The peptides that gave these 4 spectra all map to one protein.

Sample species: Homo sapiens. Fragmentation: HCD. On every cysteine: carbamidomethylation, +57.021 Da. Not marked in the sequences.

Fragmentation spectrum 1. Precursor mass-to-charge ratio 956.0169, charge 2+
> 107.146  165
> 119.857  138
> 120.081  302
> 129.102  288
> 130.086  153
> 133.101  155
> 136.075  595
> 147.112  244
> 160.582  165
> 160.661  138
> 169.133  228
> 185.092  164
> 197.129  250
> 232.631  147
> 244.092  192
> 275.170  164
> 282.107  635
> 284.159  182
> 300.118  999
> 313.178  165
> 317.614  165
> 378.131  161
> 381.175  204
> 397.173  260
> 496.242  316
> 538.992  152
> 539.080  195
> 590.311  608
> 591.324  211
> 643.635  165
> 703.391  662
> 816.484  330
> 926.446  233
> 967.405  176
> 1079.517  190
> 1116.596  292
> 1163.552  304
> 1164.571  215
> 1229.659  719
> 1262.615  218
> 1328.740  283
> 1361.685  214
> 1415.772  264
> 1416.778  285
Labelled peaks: 300.118 -> b3, 703.391 -> y6, 282.107 -> b3-18, 590.311 -> y5, 816.484 -> y7, 496.242 -> b5, 1116.596 -> y9, 129.102 -> y1-18, 1416.778 -> y12 M+1, 1328.740 -> y11, 1415.772 -> y12, 397.173 -> b4, 197.129 -> int. PV, 147.112 -> y1, 169.133 -> int. PV-28, 284.159 -> int. PVS, 275.170 -> y2, 185.092 -> b2, 130.086 -> y1-17
Sequence: PSDPVSVLNWLLSDLQK
Posterior probability: 0.99

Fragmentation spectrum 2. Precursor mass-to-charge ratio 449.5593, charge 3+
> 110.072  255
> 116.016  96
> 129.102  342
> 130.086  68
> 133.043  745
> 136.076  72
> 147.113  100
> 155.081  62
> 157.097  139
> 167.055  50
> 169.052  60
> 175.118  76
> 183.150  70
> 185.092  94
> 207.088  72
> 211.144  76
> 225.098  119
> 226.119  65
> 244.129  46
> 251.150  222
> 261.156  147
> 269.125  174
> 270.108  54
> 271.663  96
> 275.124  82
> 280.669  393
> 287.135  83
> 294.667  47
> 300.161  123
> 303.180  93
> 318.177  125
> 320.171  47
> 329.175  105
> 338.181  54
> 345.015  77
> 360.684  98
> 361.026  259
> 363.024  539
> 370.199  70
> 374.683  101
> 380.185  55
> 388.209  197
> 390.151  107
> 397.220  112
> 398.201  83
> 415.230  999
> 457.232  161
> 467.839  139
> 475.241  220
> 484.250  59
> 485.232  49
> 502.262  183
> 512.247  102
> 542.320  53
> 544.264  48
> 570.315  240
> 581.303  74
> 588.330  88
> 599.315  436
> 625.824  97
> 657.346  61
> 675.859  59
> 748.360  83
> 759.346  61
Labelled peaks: 415.230 -> y4, 133.043 -> imm C(cam), 599.315 -> y6, 129.102 -> y1-18, 110.072 -> imm H, 570.315 -> b5-18, 251.150 -> b2, 475.241 -> b4, 388.209 -> b3, 502.262 -> y5, 269.125 -> int. PGN, 457.232 -> b4-18, 261.156 -> y2, 157.097 -> int. PS-28, 318.177 -> y3, 300.161 -> y6(2+), 225.098 -> int. HS, 397.220 -> y4-18, 374.683 -> b6(2+), 147.113 -> y1, 185.092 -> int. PS, 588.330 -> b5, 398.201 -> y4-17, 748.360 -> b6, 275.124 -> int. HH, 581.303 -> y6-18, 207.088 -> int. HS-18, 370.199 -> b3-18, 130.086 -> y1-17, 155.081 -> int. PG, 759.346 -> y7, 484.250 -> y5-18, 338.181 -> int. HSI, 485.232 -> y5-17, 294.667 -> b5(2+), 320.171 -> int. HSI-18, 244.129 -> y2-17
Sequence: LHHSICPSPGNK
Posterior probability: 0.99

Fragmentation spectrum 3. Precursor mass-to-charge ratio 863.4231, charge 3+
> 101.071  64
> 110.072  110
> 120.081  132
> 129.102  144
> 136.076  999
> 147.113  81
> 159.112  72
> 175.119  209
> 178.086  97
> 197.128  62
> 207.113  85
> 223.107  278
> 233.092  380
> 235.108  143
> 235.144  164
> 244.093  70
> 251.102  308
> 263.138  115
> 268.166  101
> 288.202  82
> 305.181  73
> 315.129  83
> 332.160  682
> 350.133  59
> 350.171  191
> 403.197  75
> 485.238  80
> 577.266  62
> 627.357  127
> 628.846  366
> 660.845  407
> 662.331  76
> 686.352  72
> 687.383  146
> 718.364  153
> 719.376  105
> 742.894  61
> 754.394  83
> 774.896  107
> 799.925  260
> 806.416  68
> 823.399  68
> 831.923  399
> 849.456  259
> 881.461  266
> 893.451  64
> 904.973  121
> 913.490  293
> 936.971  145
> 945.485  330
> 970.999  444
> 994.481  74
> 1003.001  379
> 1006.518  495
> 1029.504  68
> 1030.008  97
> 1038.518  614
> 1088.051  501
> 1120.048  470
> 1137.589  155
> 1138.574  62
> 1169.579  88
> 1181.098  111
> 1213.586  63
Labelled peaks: 136.076 -> imm Y, 332.160 -> b3-18, 1038.518 -> y17(2+), 1088.051 -> y18-64(2+), 1006.518 -> y17-64(2+), 1120.048 -> y18(2+), 970.999 -> y16-64(2+), 660.845 -> y10(2+), 831.923 -> y13(2+), 233.092 -> b2-18, 1003.001 -> y16(2+), 628.846 -> y10-64(2+), 945.485 -> y15(2+), 251.102 -> b2, 913.490 -> y15-64(2+), 223.107 -> a2, 881.461 -> y14(2+), 799.925 -> y13-64(2+), 849.456 -> y14-64(2+), 175.119 -> y1, 350.171 -> b3, 235.144 -> int. VY-28, 1137.589 -> y19-64(2+), 718.364 -> y11(2+), 936.971 -> y15-17(2+), 235.108 -> int. YA, 627.357 -> y5, 263.138 -> int. VY, 774.896 -> y12(2+), 1030.008 -> y17-17(2+), 1169.579 -> y19(2+), 207.113 -> int. YA-28, 315.129 -> int. ADQ, 288.202 -> y2, 994.481 -> y16-17(2+), 244.093 -> int. DQ, 1029.504 -> y17-18(2+), 823.399 -> y13-17(2+), 101.071 -> imm Q, 350.133 -> int. YAD
Sequence: YSVYADQVNIDYLM(+15.99)NRPQNLR
Posterior probability: 0.99

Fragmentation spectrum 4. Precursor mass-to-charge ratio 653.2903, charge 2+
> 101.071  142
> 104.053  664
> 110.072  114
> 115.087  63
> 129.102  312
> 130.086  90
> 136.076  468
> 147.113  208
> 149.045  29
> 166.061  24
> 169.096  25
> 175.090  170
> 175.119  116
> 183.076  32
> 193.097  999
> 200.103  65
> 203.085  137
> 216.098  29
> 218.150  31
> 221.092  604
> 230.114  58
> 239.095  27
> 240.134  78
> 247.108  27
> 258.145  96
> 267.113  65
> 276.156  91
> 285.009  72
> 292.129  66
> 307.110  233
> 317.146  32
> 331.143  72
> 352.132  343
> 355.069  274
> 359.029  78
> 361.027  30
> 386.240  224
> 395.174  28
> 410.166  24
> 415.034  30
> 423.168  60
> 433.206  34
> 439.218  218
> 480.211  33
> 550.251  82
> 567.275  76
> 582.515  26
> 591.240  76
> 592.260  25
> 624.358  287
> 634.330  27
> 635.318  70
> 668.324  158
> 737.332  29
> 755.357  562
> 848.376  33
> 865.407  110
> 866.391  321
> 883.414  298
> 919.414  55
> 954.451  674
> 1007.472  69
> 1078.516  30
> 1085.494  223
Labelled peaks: 193.097 -> a2, 954.451 -> y8, 104.053 -> imm M, 221.092 -> b2, 755.357 -> y6, 136.076 -> imm Y, 352.132 -> b3, 866.391 -> y7-17, 129.102 -> y1-18, 883.414 -> y7, 1085.494 -> y9, 439.218 -> y3, 147.113 -> y1, 175.090 -> int. MA-28, 668.324 -> y5, 101.071 -> imm Q, 203.085 -> int. MA, 865.407 -> y7-18, 258.145 -> y2-18, 276.156 -> y2, 130.086 -> y1-17, 550.251 -> y4-17, 567.275 -> y4, 331.143 -> int. MAQ, 292.129 -> int. QY, 200.103 -> int. AQ, 423.168 -> b4, 230.114 -> int. TQ, 433.206 -> y7-18(2+), 480.211 -> int. STQY, 317.146 -> int. QST, 216.098 -> int. QS, 395.174 -> a4
Sequence: GYMAQSTQYEK
Posterior probability: 0.99

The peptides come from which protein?
A-kinase anchor protein 4 (AKAP4, Q5JQC9).

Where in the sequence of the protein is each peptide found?
PSDPVSVLNWLLSDLQK (104-120), YSVYADQVNIDYLMNRPQNLR (156-176), LHHSICPSPGNK (247-258), GYMAQSTQYEK (576-586).

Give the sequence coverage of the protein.
Sequence coverage is 7% (61 of 854 residues).